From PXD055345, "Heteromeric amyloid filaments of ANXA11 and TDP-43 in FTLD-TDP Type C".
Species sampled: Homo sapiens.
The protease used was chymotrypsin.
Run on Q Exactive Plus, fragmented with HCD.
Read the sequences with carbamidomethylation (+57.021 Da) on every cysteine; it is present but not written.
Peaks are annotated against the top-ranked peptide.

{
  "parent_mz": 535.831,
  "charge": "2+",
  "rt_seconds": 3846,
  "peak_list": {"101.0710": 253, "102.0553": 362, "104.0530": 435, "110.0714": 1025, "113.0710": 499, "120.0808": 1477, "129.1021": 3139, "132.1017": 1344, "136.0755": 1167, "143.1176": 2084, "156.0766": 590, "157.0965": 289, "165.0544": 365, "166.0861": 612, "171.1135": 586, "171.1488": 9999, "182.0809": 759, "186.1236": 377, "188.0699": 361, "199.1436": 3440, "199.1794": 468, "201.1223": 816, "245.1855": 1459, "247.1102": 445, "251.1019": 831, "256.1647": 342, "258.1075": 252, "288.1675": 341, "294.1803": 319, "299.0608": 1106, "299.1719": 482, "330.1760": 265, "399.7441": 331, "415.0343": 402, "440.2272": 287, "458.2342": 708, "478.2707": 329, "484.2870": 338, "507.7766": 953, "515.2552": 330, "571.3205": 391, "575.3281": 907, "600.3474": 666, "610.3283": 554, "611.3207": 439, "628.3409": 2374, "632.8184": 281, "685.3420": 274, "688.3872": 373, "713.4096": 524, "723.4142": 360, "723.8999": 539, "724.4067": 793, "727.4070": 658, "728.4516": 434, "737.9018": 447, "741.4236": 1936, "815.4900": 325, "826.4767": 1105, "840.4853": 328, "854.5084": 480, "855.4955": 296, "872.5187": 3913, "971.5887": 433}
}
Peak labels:
| m/z | ion |
|---|---|
| 132.10 | y1 +L |
| 245.19 | y2 +L |
| 815.49 | y8 |
| 872.52 | y9 +G |
| 971.59 | y10 +V |
| 199.14 | b2 +VV |
| 256.16 | b3 +G |
| 826.48 | b9 |
| 854.51 | y9-18 |
| 855.50 | y9-17 |
| 171.15 | a2 |
| 299.17 | int. QGI |
| 330.18 | int. GSGK |
| 101.07 | imm. Q |
Match: VVGSGKQGILL (99%)
Modifications: none
Explained intensity: 41%
Backbone bonds with an ion: 5 of 10
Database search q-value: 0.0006
Protein: Peroxiredoxin-like 2A (PRXL2A, Q9BRX8)
Residues whose order the peaks leave open: S4-I9